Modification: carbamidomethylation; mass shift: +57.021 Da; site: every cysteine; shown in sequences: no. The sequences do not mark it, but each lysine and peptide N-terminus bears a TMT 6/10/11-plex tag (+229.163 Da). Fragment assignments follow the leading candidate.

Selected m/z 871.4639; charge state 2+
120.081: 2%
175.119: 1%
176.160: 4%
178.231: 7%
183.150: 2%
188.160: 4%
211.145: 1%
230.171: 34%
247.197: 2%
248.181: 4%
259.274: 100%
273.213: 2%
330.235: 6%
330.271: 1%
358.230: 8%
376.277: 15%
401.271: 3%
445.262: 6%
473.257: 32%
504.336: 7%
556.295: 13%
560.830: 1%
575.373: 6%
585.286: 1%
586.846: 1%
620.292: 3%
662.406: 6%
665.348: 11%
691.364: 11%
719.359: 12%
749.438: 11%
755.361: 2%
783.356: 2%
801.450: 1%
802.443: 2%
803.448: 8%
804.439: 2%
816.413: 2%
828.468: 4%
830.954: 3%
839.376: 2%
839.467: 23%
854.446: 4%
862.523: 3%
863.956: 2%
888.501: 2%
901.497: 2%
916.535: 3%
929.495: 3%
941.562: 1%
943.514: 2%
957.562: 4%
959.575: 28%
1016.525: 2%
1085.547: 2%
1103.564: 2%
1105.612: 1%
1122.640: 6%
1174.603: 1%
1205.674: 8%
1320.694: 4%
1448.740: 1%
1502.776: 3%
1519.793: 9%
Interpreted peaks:
- 376.277: y1
- 504.336: y2
- 575.373: y3
- 662.406: y4
- 749.438: y5
- 862.523: y6
- 959.575: y7
- 1122.640: y8
- 358.230: b1
- 473.257: b2
- 620.292: b3
- 783.356: b4
- 941.562: y7-H2O
- 1105.612: y8-NH3
- 1205.674: y9-CH4SO
- 556.295: b3-CH4SO
- 719.359: b4-CH4SO
- 816.413: b5-CH4SO
- 929.495: b6-CH4SO
- 1016.525: b7-CH4SO
- 1103.564: b8-CH4SO
- 1174.603: b9-CH4SO
- 330.235: a1
- 445.262: a2
- 755.361: a4
- 839.467: precursor-CH4SO 2+
- 230.171: tag ion
Candidate: QDM(+15.99)YPLSSAQK
Confidence: 99%
Elemental formula: C70[13C]8H126N16[15N]2O24S
Calculated mass: 1740.9122 Da
Precursor error: +0.6 ppm
Bond coverage: 10 of 10
From protein: Surfactin synthase subunit 2 (srfAB, Q04747)
Species: Bacillus subtilis

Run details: The biological material was derived from Bacillus subtilis PY79. Sample conditions: strain: PY79; material: mature spores; extract: high pH reversed-phase peptide fraction; fraction: 3. The peptides result from digestion with trypsin. Measured on Orbitrap Fusion.